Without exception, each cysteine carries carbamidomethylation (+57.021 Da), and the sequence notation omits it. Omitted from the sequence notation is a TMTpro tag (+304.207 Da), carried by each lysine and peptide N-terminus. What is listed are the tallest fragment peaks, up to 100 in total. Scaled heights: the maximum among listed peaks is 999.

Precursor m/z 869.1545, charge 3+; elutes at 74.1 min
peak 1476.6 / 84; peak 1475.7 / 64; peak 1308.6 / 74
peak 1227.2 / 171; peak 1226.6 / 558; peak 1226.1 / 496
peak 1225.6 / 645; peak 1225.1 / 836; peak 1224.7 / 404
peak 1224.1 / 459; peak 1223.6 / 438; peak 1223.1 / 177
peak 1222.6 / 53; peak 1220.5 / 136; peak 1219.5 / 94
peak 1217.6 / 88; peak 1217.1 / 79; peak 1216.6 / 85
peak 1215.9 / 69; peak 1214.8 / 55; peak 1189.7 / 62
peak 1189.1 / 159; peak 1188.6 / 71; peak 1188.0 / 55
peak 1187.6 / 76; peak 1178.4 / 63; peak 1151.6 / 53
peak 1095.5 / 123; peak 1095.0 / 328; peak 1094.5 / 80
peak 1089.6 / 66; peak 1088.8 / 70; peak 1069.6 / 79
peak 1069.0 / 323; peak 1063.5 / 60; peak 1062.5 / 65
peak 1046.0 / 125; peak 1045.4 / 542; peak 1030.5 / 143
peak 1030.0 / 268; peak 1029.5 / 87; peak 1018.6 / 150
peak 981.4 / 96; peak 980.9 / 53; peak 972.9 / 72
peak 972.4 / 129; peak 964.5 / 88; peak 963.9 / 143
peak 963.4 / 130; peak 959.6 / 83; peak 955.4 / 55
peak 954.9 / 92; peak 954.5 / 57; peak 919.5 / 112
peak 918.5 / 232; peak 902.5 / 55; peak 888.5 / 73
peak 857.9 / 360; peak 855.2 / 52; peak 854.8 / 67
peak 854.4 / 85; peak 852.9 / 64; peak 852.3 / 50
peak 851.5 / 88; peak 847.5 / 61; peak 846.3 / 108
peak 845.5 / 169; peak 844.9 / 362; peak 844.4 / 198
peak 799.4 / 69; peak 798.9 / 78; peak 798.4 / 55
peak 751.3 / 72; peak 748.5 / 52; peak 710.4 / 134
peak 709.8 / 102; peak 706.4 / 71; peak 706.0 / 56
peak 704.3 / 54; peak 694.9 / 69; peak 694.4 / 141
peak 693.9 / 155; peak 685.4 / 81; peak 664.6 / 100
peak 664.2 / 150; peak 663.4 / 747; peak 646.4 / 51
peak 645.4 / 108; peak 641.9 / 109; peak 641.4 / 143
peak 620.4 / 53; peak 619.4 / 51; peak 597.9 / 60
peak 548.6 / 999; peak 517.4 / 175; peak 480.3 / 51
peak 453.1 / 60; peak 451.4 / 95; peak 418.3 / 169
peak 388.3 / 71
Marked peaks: {"b1": 418.3, "y1": 451.4, "b2": 517.4, "y2": 548.6, "b4": 645.4, "b4 M+1": 646.4, "y10++": 693.9, "b12++": 709.8, "y13++": 844.9, "y5": 888.5, "b7": 918.5, "b7 M+1": 919.5, "y6": 959.6, "y16++": 981.4, "b18++": 1030.0, "y18++": 1045.4, "b19-H2O++": 1069.0, "y7": 1088.8, "y19++": 1095.0, "b10": 1219.5}
Peptide call: LVGASADGEDQAVEAALRPK
Certainty: almost certain, 99%
Intensity explained: 28% | Bond coverage: 11 of 19 | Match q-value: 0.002 | Protein match: Holliday junction branch migration complex subunit RuvB (ruvB, A0ABY3WR03) | Residues: 20-39 | Order not shown by the fragments: G3-A4, S5-D7, G8-D10, Q11-A12, A16-R18

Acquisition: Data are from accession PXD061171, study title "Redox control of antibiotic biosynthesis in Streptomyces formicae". The specimen is from Streptomyces formicae. The proteins were cleaved with trypsin. Peptides were fragmented with CID and the spectra were recorded on Orbitrap Eclipse. Fragment m/z values are accurate only to about 0.5.